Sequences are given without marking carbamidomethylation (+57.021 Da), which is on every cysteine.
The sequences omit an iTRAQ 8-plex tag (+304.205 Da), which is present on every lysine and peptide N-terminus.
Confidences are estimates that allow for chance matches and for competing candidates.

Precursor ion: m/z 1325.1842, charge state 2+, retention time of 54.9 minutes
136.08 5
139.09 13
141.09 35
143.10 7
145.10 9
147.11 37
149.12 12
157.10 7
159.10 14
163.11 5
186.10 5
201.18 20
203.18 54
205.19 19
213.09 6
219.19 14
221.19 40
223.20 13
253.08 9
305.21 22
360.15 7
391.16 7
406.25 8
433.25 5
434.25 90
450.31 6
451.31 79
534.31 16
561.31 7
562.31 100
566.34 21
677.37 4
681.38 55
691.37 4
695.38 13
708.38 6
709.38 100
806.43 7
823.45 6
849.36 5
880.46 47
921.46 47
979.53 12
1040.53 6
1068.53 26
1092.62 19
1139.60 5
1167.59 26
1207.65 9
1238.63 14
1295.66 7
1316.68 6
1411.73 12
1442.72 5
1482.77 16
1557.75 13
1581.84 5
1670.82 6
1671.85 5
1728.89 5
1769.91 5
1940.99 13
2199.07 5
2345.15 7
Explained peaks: 451.31: y1 +K, 566.34: y2 +D, 695.38: y3 +E, 823.45: y4 +Q, 880.46: y5 +G, 979.53: y6 +V, 1092.62: y7 +L, 1207.65: y8 +D, 1411.73: y10 +GF, 1482.77: y11 +A, 1581.84: y12 +V, 1728.89: y13 +F, 1940.99: y15 +PD, 434.25: b1 +E, 562.31: b2 +Q, 709.38: b3 +F, 806.43: b4 +P, 921.46: b5 +D, 1068.53: b6 +F, 1167.59: b7 +V, 1238.63: b8 +A, 1295.66: b9 +G, 1442.72: b10 +F, 1557.75: b11 +D, 1670.82: b12 +L, 1769.91: b13 +V, 2199.07: b17, 677.37: y3-H2O, 691.37: b3-H2O, 406.25: a1, 534.31: a2, 681.38: a3, 1040.53: a6, 1139.60: a7, 1316.68: p-NH3++, 157.10: int. VG, 213.09: int. PD, 360.15: int. FPD, 391.16: int. AGFD
Call: EQFPDFVAGFDLVGQEDK (confidence 0.99)
Molecular formula: C107[13C]14H181N27[15N]2O37
Monoisotopic mass: 2648.3584 Da
Error: -1.7 ppm
Matched intensity: 69%
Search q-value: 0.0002
Protein: Adenosine deaminase (C7M84_016424, A0A3R7LX68)
Protein positions: 126-143
Observed mass: 2648.354 Da
Stretches of unproven order: none

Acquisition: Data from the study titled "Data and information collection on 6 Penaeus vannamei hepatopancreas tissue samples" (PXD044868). The sample under study is from Penaeus vannamei. The sample: material: hepatopancreas; treatment: white spot syndrome virus infection; time: 12 h post infection. Proteolysis: trypsin. Instrument = Q Exactive HF.